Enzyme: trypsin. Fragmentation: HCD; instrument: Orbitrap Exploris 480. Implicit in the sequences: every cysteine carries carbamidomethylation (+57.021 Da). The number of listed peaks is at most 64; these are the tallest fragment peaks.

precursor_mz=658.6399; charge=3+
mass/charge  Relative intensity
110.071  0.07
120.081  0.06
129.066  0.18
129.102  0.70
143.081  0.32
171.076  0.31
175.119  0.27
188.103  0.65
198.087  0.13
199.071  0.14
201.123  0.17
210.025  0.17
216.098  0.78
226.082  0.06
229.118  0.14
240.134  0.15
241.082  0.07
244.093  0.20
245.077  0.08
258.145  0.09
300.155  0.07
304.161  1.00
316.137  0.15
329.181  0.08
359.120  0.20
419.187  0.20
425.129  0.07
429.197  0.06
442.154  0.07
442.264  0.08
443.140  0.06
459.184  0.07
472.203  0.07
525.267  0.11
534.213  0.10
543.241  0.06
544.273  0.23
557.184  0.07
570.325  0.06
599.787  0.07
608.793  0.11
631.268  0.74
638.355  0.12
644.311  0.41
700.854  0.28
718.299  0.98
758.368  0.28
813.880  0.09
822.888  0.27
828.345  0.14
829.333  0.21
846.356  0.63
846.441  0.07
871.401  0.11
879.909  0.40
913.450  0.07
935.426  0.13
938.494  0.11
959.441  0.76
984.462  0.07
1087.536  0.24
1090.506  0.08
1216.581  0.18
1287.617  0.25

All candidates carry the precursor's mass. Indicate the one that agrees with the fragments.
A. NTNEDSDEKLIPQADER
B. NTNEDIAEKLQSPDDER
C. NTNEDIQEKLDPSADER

Select B (NTNEDIAEKLQSPDDER). Count the b and y ions that match: 9 for A, 21 for B and 11 for C.

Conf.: 0.99
Peak assignments: 175.119 y1+; 188.103 a2+; 198.087 b2-H2O+; 199.071 b2-NH3+; 201.123 internal-DI-CO; 216.098 b2+; 226.082 internal-NE-H2O; 229.118 internal-DI; 240.134 internal-EK-H2O; 244.093 internal-NE; 245.077 internal-ED; 258.145 internal-EK; 300.155 internal-DIA; 304.161 y2+; 316.137 y5++; 329.181 internal-AEK; 359.120 internal-NED; 419.187 y3+; 429.197 internal-EDIA; 442.154 b4-NH3+; 442.264 internal-IAEK; 459.184 b4+; 472.203 internal-NEDI; 534.213 y4+; 544.273 y9++; 557.184 b5-NH3+; 599.787 y10-H2O++; 608.793 y10++; 631.268 y5+; 644.311 y11++; 700.854 y12++; 718.299 y6+; 758.368 y13++; 813.880 y14-H2O++; 822.888 y14++; 828.345 y7-H2O+; 829.333 y7-NH3+; 846.356 y7+; 871.401 y15-NH3++; 879.909 y15++; 959.441 y8+; 1087.536 y9+; 1216.581 y10+; 1287.617 y11+